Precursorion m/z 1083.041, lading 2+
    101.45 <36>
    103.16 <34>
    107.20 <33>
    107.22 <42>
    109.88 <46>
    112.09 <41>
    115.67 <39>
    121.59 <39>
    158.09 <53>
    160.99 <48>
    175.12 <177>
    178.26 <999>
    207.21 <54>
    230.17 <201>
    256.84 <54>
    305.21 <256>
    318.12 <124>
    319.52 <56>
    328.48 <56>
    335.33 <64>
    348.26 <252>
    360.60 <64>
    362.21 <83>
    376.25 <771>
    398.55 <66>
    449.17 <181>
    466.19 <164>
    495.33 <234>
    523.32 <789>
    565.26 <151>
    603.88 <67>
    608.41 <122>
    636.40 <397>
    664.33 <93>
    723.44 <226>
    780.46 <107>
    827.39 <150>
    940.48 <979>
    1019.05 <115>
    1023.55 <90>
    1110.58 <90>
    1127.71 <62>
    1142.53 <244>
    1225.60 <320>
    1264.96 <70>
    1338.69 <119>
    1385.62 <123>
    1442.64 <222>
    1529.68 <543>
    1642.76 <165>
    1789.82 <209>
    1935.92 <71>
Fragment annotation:
| m/z | ion |
|---|---|
| 175.12 | y(1) |
| 466.19 | y(3) |
| 565.26 | y(4) |
| 664.33 | y(5) |
| 827.39 | y(6) |
| 940.48 | y(7) |
| 1142.53 | y(9) |
| 1385.62 | y(12) |
| 1442.64 | y(13) |
| 1529.68 | y(14) |
| 1642.76 | y(15) |
| 1789.82 | y(16) |
| 376.25 | b(1) |
| 523.32 | b(2) |
| 636.40 | b(3) |
| 723.44 | b(4) |
| 780.46 | b(5) |
| 1023.55 | b(8) |
| 1110.58 | b(9) |
| 1225.60 | b(10) |
| 1338.69 | b(11) |
| 158.09 | y(1)-NH3 |
| 318.12 | y(2)-NH3 |
| 449.17 | y(3)-NH3 |
| 348.26 | a(1) |
| 495.33 | a(2) |
| 608.41 | a(3) |
| 362.21 | int. YVV |
| 112.09 | imm(R-NH3) |
| 305.21 | whole tag |
Possible identities:
1. [TMTpro]-AFISGGGESDIYVVMC[Carbamidomethyl]R: confident
Modified residues: a TMTpro tag on the N-terminus and carbamidomethylation on C16
Molecular formula: C88[13C]7H150N22[15N]2O29S2
Theoretical neutral mass: 2164.0618 Da
Explained intensity: 76%
Taxon: Mus musculus
Observed mass: 2164.067 Da
Order not fixed by the main ion series: G6-E8, M15-C16

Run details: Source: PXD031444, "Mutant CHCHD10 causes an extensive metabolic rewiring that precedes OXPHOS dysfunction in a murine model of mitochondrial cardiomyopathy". The sample was prepared from Mus musculus. Digestion was done with trypsin. Setup: Orbitrap Fusion Lumos, HCD.